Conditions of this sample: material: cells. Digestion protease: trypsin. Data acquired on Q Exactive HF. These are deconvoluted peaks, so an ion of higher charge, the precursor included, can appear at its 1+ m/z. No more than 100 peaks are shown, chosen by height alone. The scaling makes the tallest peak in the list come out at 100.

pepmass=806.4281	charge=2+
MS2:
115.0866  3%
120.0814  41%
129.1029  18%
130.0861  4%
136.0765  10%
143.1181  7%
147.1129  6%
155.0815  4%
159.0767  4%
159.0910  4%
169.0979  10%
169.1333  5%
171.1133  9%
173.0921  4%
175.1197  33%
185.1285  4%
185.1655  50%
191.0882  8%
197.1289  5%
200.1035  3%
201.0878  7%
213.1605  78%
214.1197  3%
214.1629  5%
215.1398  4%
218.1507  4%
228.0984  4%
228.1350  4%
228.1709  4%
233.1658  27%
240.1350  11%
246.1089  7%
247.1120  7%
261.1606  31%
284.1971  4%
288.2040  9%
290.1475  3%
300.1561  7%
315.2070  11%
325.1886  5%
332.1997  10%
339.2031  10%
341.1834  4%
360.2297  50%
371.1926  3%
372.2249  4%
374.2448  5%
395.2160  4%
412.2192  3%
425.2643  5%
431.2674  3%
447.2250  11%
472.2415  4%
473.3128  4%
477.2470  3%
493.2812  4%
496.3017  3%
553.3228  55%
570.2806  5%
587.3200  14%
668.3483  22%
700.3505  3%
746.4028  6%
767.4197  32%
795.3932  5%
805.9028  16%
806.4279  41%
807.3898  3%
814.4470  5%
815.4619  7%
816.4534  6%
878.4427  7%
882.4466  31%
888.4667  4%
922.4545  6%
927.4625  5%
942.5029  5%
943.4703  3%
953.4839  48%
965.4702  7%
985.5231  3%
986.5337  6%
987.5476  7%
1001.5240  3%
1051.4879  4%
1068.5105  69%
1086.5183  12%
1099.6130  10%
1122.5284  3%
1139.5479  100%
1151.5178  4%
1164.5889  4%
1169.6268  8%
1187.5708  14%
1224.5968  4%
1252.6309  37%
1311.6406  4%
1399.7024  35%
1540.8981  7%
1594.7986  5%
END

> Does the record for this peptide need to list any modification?
No reportable modification.

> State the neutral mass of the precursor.
1610.842 Da, which is the difference m/z − 1.00728 multiplied by 2.

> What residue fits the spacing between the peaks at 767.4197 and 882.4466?
That is a gap of 115.0269, so it matches aspartate (D) (residue mass 115.0269).

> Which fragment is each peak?
175.12: y(1) +R; 288.20: y(2) +I; 425.26: y(3) +H; 496.30: y(4) +A; 553.32: y(5) +G; 668.35: y(6) +D; 767.42: y(7) +V; 882.45: y(8) +D; 953.48: y(9) +A; 477.25: y(9)++; 1068.51: y(10) +D; 1139.55: y(11) +A; 570.28: y(11)++; 1252.63: y(12) +L; 1399.70: y(13) +F; 700.35: y(13)++; 213.16: b(2) +VI; 360.23: b(3) +F; 473.31: b(4) +L; 1051.49: y(10)-NH3; 1122.53: y(11)-NH3; 185.17: a(2); 806.43: precursor++; 185.13: internal LA; 233.17: internal IF-CO; 261.16: internal IF; 300.16: internal LAD; 332.20: internal FLA; 371.19: internal LADA; 374.24: internal IFL; 447.23: internal FLAD; 120.08: imm(F); 214.16: b(2) M+1

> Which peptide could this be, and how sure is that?
1. VIFLADADVDGAHIR, 0.99

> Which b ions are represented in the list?
b2, b3 and b4.

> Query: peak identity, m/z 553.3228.
m/z 553.3228 is labelled y(5), which refers to the last 5 residues (GAHIR), charge 1+.

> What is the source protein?
DNA topoisomerase (ATP-hydrolyzing) (gyrB2, A0ABY3YWQ7), residues 553 to 567.